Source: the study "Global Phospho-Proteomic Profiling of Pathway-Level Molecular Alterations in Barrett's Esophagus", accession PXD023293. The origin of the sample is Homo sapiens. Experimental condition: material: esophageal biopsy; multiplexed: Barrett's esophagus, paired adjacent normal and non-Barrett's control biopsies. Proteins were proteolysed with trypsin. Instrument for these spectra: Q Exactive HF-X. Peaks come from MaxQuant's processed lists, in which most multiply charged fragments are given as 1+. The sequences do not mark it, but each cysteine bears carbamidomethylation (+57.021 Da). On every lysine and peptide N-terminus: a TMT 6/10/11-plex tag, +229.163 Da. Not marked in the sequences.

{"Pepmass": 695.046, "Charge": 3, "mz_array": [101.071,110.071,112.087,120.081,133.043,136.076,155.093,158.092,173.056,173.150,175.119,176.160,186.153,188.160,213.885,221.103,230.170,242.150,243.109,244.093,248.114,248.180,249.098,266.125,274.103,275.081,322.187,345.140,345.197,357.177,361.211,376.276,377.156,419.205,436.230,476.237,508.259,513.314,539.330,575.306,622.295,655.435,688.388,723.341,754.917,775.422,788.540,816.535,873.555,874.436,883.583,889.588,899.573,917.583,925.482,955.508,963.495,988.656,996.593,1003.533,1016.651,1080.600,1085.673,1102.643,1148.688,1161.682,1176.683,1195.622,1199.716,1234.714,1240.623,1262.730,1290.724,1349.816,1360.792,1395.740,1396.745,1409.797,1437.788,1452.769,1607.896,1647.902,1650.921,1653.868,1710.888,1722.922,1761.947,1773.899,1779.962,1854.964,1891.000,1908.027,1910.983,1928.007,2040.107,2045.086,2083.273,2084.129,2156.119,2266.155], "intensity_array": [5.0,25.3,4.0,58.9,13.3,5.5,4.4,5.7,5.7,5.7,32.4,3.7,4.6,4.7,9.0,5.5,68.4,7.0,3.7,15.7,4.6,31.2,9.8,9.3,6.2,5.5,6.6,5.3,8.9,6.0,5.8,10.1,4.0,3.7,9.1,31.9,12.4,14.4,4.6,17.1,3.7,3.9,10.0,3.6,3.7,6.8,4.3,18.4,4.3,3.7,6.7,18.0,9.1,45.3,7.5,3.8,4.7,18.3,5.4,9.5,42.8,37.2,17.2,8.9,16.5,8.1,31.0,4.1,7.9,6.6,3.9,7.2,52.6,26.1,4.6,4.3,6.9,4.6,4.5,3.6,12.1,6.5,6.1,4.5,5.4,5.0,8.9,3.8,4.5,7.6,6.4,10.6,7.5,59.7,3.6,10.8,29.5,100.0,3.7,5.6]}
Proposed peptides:
* MDVISIDKTGENFR - firm
Modified residues: only the fixed ones | Molecular formula: C85[13C]8H153N21[15N]2O28S | Theoretical neutral mass: 2082.1185 Da | Matched intensity: 29% | Bonds covered: 12 of 13 | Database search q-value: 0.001 | Protein match: Small ribosomal subunit protein eS4, X isoform (RPS4X, P62701) | Species: Homo sapiens | Observed mass: 2082.116 Da | Specificity: one end was not made by the enzyme
Assigned peaks:
112.087: Imm-R-NH3
120.081: Imm-F
158.092: y1-NH3
175.119: y1
230.170: cleaved tag
322.187: y2
361.211: b1
419.205: y3-NH3
436.230: y3
476.237: b2
575.306: b3
622.295: y5
688.388: b4
723.341: y6
754.917: y11²⁺
775.422: b5
1003.533: b7
1080.600: y7
1195.622: y8
1360.792: b8
1395.740: y10
1396.745: y10 M+1
1607.896: y12
1647.902: b11
1722.922: y13
1761.947: b12
1891.000: b13-H2O